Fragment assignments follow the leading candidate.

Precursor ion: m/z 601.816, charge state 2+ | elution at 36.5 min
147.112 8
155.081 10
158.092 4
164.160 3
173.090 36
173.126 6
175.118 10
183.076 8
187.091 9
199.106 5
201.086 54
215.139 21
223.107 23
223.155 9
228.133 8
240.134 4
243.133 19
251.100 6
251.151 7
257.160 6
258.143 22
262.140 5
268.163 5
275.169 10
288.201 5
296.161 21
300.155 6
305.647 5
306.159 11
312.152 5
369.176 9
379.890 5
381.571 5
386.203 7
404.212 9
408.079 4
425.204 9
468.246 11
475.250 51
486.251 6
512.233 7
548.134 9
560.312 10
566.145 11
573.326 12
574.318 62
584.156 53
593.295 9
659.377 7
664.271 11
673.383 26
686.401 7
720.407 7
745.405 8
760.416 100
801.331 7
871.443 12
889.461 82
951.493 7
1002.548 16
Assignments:
147.112  y1 +K
275.169  y2 +Q
404.212  y3 +E
475.250  y4 +A
574.318  y5 +V
673.383  y6 +V
760.416  y7 +S
889.461  y8 +E
1002.548  y9 +L
201.086  b2 +EA
257.160  y2-H2O
258.143  y2-NH3
386.203  y3-H2O
871.443  y8-H2O
183.076  b2-H2O
296.161  b3-H2O
425.204  b4-H2O
512.233  b5-H2O
173.090  a2
593.295  prec-NH3++
215.139  LE-CO internal
243.133  LE internal
300.155  VAE internal
What it could be:
#1 EALESVVAEQK (0.99)
Theoretical neutral mass: 1201.6190 Da; Explained intensity: 65%; Precursor neutral mass: 1201.617 Da

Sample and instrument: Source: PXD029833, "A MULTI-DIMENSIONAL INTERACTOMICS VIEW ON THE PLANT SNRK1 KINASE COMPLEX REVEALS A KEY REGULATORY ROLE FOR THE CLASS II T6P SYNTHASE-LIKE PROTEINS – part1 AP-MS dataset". Taxon: Arabidopsis thaliana. GSrhino tag affinity purification on IgG magnetic beads from total protein extracts (some with DSP cross-linking or digitonin, or TAP), on-bead or in-solution Trypsin/Lys-C digestion, label-free LC-MS/MS on LTQ Orbitrap Velos or Q Exactive. The proteins underwent trypsin digestion.